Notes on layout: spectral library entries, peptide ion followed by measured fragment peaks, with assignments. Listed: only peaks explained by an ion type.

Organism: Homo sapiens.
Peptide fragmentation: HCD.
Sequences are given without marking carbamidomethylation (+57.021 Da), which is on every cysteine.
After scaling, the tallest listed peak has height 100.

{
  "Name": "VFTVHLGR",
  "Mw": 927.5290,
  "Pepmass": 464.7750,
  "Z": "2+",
  "masses": [110.072, 120.081, 158.093, 173.130, 175.120, 201.124, 219.150, 232.142, 237.136, 241.646, 247.145, 251.152, 291.182, 330.183, 332.698, 338.183, 341.704, 345.226, 348.195, 406.234, 415.240, 451.271, 455.771, 482.285, 581.356, 664.387, 682.403, 829.471],
  "heights": [31.6, 100.0, 2.8, 12.0, 14.3, 5.3, 51.1, 13.9, 3.0, 23.2, 27.2, 5.9, 2.8, 15.8, 4.5, 4.3, 15.2, 22.5, 4.3, 11.4, 23.6, 3.6, 4.6, 62.5, 29.6, 3.6, 98.6, 21.2],
  "label": ["imm H", "imm F", "y1-NH3", "TV-CO internal", "y1", "TV internal", "a2", "y2", "VH internal", "y4++", "b2", "HL internal", "y5++", "b3-H2O", "y6-H2O++", "TVH internal", "y6++", "y3", "b3", "y7-H2O++", "y7++", "TVHL internal", "p-H2O++", "y4", "y5", "y6-H2O", "y6", "y7"]
}
Probability: 99%

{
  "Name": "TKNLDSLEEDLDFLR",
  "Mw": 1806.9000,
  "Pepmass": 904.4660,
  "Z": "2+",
  "masses": [102.055, 112.087, 120.081, 158.092, 175.119, 271.176, 288.203, 435.272, 550.296, 663.382, 778.398, 907.455, 1145.550, 1236.602, 1351.634, 1373.651],
  "heights": [5.4, 5.7, 30.5, 5.8, 54.5, 5.1, 8.4, 100.0, 5.8, 66.6, 6.7, 7.0, 26.4, 25.0, 6.7, 8.2],
  "label": ["imm E", "imm R-NH3", "imm F", "y1-NH3", "y1", "y2-NH3", "y2", "y3", "y4", "y5", "y6", "y7", "b10", "y10", "y11", "b12"]
}
Probability: 90%

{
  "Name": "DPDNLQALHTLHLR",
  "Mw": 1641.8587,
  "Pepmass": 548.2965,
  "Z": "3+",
  "masses": [110.072, 175.120, 185.093, 195.077, 213.088, 230.078, 242.150, 288.203, 310.104, 313.187, 327.130, 328.115, 343.162, 379.726, 388.732, 425.263, 440.215, 442.160, 445.276, 471.786, 480.792, 509.954, 535.817, 536.312, 538.351, 542.620, 542.954, 544.823, 601.367, 639.397, 649.376, 649.878, 658.388, 706.893, 707.390, 715.899, 758.445, 776.455, 889.541, 960.581, 1088.640],
  "heights": [45.7, 58.1, 81.0, 10.1, 53.4, 26.7, 9.9, 20.9, 16.2, 13.7, 11.9, 31.6, 12.5, 28.3, 41.2, 35.4, 10.0, 21.0, 18.6, 11.6, 47.7, 46.9, 32.8, 69.0, 34.8, 12.8, 18.3, 35.9, 37.6, 100.0, 10.0, 14.7, 46.5, 16.6, 21.7, 63.6, 18.5, 83.1, 35.9, 36.0, 14.8],
  "label": ["imm H", "y1", "a2", "b2-H2O", "b2", "DN internal", "LQ internal", "y2", "b3-H2O", "LQA internal", "PDN internal", "b3", "DNL internal", "y6-H2O++", "y6++", "y3", "PDNL internal", "b4", "y7++", "y8-H2O++", "y8++", "y13+++", "y9-H2O++", "y9-NH3++", "y4", "p-NH3+++", "p-NH3+++ isotope", "y9++", "y10++", "y5", "y11-H2O++", "y11-NH3++", "y11++", "y12-H2O++", "y12-NH3++", "y12++", "y6-H2O", "y6", "y7", "y8", "y9"]
}
Probability: 99%

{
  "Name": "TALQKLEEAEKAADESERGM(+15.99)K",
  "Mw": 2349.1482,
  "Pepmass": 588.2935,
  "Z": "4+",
  "masses": [129.102, 130.086, 145.097, 147.113, 173.092, 426.696, 483.333, 484.216, 519.728, 545.278, 555.247, 619.305, 646.312, 719.347, 726.707, 783.869, 788.402, 816.390, 848.377, 852.405, 896.434, 904.938, 967.435, 968.986, 1038.476, 1109.517],
  "heights": [100.0, 9.7, 92.3, 14.1, 65.0, 13.0, 8.1, 7.9, 10.1, 8.9, 22.0, 15.8, 22.0, 7.9, 7.8, 11.9, 9.9, 11.4, 17.5, 11.0, 9.5, 22.4, 13.0, 12.5, 11.4, 11.9],
  "label": ["y1-H2O", "y1-NH3", "a2", "y1", "b2", "y7++", "LQKL internal", "y8++", "y9++", "y19++++", "y10++", "y11++", "y17+++", "y13++", "y19+++", "y14++", "y7-CH4SO", "y15-CH4SO++", "y15++", "y7", "y16-NH3++", "y16++", "y8", "y17++", "y9", "y10"]
}
Probability: 99%